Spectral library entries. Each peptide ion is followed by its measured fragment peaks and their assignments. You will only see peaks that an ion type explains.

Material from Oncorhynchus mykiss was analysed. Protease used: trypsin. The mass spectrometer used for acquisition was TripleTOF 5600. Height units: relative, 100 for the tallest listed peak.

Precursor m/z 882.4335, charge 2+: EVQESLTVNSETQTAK
211.107[11] b2-H2O
258.107[33] int. QE
357.177[22] b3
430.232[13] y4-NH3
447.252[14] y4
548.298[22] y5
764.372[19] y7
769.367[11] b7-H2O
878.414[93] y8
960.466[14] y9-NH3
977.492[35] y9
1061.512[14] y10-NH3
1078.527[100] y10
1191.619[41] y11
1407.698[22] y13
Certainty: secure, 99%